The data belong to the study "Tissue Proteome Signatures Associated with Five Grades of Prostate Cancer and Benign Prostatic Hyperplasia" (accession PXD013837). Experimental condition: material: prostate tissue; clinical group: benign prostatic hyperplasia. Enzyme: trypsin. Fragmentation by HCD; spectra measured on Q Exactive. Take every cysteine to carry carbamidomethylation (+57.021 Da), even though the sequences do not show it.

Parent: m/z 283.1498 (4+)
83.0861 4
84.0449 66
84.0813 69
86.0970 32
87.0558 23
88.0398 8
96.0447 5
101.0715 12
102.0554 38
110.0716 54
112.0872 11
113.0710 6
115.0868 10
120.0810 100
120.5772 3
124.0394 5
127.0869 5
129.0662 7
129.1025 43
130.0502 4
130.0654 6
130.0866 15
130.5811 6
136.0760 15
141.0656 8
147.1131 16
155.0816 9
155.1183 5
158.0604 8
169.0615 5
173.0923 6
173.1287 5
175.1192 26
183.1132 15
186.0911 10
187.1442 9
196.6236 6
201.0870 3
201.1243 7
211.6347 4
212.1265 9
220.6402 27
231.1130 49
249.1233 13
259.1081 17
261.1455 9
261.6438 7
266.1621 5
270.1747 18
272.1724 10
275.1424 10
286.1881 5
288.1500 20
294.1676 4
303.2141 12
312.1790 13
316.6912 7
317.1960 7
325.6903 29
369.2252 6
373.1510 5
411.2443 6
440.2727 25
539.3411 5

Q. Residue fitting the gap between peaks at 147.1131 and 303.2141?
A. Gap 156.1010: arginine (R), residue mass 156.1011.

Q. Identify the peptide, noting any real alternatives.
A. EFNAEVHRK (prob. 95%)

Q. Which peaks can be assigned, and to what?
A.
  147.1131 y1
  303.2141 y2
  440.2727 y3
  220.6402 y3^2
  539.3411 y4
  270.1747 y4^2
  129.1025 y1-H2O
  130.0866 y1-NH3
  286.1881 y2-NH3
  212.1265 y3-NH3^2
  325.6903 y5-H2O^2
  259.1081 b2-H2O
  373.1510 b3-H2O
  102.0554 a1
  249.1233 a2
  84.0449 immonium E-H2O
  84.0813 immonium K-NH3
  87.0558 immonium N
  110.0716 immonium H
  112.0872 immonium R-NH3
  120.0810 immonium F

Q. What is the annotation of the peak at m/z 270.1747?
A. That peak, m/z 270.1747, is y4^2: the last 4 residues (VHRK), charge 2+.

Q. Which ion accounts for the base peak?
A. The peak at m/z 120.0810 comes from immonium F, that is, the immonium ion of phenylalanine.